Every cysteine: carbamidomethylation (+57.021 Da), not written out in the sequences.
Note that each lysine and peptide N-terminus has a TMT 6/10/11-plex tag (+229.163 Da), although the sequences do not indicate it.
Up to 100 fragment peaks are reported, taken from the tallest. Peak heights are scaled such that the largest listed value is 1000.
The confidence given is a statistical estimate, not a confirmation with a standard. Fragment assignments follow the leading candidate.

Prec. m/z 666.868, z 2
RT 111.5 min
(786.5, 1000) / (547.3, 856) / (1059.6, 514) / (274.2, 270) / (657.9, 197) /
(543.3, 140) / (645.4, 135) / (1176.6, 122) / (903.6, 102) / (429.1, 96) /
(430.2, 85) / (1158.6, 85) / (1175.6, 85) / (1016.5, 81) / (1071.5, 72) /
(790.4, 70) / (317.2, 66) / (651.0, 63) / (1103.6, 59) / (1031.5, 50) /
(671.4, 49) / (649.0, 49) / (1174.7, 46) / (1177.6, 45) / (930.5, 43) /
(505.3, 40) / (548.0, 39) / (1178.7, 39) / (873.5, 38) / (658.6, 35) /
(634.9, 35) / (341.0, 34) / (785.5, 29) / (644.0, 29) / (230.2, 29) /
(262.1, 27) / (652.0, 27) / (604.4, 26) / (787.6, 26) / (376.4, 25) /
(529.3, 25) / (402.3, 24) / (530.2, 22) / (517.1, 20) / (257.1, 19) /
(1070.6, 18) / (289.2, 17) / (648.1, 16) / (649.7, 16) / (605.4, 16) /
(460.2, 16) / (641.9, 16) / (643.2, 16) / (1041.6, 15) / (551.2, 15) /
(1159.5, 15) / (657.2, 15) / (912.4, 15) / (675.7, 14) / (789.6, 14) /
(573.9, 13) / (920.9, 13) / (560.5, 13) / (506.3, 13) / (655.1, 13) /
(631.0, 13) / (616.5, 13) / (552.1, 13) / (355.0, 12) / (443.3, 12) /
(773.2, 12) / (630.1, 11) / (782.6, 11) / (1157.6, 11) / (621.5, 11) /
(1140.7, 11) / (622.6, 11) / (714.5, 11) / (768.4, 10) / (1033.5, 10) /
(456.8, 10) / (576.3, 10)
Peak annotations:
274.2	y2 +VR
547.3	y5 +SGE
790.4	y7 +QD
903.6	y8 +L
1016.5	y9 +L
317.2	b1 +S
430.2	b2 +L
543.3	b3 +L
671.4	b4 +Q
786.5	b5 +D
873.5	b6 +S
930.5	b7 +G
1059.6	b8 +E
1158.6	b9 +V
529.3	y5-H2O
402.3	a2
1031.5	a8
657.9	parent-H2O++
787.6	b5 isotope
1159.5	b9 isotope
Putative peptide: SLLQDSGEVR (prob. 99%)
Molecular formula: C53[13C]4H98N15[15N]O20
Bond coverage: 9 of 9
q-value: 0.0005
Measured neutral mass: 1331.721 Da
Peptide ends: one end was not made by the enzyme
Stretches of unproven order: none

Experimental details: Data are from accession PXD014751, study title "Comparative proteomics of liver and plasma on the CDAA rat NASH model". The origin of the sample is Rattus norvegicus. Conditions of this sample: strain: Han Wistar (RjHan:WI); time: 12 weeks on diet; diet: CDAA and CSAA animals mixed in one TMT plex. Proteins were digested with trypsin. Spectra were acquired by CID fragmentation; the instrument was Orbitrap Fusion Lumos. Fragment tolerance: 0.5 m/z.